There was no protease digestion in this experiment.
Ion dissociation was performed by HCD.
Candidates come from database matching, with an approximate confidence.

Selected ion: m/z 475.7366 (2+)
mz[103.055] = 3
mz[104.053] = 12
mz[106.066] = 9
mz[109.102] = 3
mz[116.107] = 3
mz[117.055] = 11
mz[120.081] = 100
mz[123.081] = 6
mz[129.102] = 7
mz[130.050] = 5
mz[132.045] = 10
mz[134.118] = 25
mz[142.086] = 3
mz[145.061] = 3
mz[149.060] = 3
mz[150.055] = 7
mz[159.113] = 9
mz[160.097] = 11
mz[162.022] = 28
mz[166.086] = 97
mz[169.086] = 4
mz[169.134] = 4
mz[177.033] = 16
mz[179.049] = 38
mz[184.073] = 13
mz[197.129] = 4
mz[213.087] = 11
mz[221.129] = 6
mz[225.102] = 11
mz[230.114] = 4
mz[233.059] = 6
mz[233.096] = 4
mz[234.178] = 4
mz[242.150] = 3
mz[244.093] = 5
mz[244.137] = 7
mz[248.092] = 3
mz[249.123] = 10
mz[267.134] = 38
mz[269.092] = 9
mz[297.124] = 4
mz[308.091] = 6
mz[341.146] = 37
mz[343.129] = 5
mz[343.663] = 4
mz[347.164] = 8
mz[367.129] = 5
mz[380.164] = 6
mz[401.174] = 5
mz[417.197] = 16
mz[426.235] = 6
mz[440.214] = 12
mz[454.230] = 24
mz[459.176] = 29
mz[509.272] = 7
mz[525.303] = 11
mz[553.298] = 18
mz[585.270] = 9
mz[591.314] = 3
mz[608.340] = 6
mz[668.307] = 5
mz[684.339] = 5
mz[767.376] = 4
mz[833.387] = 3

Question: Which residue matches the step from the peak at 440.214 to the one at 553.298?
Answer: Spacing 113.084 -> leucine or isoleucine (L/I), residue mass 113.084.

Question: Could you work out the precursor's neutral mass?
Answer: It comes to 949.459 Da, via (m/z − 1.00728) × 2.

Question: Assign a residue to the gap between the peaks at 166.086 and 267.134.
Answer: Spacing 101.048 -> threonine (T), residue mass 101.048.

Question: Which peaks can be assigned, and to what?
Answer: y1 +F (166.086), y2 +T (267.134), b2 +VP (197.129), b4 +DQ (440.214), b5 +L (553.298), b6 +M (684.339), y2-H2O (249.123), y3-H2O (380.164), y7-H2O (833.387), b7-H2O (767.376), a2 (169.134), a5 (525.303), int(PDQ) (341.146), int(PDQL) (454.230), int(PDQLM) (585.270), Imm-M (104.053), Imm-F (120.081)

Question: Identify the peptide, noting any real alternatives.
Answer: VPDQLMTF
Certainty: 0.99